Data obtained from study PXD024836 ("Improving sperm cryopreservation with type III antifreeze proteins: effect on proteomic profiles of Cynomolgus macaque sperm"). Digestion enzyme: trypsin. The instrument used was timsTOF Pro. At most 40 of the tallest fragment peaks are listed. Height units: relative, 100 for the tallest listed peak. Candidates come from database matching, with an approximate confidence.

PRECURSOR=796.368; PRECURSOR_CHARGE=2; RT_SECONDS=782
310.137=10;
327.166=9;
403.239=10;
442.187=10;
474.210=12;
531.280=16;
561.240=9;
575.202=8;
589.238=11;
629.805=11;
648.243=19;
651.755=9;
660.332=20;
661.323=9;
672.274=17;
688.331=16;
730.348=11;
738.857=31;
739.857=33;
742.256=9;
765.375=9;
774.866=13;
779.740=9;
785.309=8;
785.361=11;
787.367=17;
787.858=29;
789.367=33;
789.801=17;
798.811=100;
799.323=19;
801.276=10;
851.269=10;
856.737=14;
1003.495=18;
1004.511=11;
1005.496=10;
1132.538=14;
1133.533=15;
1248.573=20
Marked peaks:
m/z 327.17: b3-H2O+
m/z 442.19: b4-H2O+
m/z 531.28: y4+
m/z 589.24: b5+
m/z 660.33: y5+
m/z 672.27: b6-H2O+
m/z 688.33: y11++
m/z 730.35: y12-NH3++
m/z 738.86: y12++
m/z 785.36: b7-H2O+
m/z 787.37: p-H2O++
m/z 787.86: p-NH3++
m/z 789.37: y6+
m/z 1003.50: y8+
m/z 1132.54: y9+
m/z 1133.53: y9+ iso1
Proposed peptide: DTKDETLEEQDIR
Probability correct: 99%
PTMs: none | Molecular formula: C64H106N18O29 | Calculated monoisotopic mass: 1590.7373 Da | Explained intensity: 42% | Cleavages seen: 7 of 12 | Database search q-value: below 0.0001 | Neutral mass: 1590.721 Da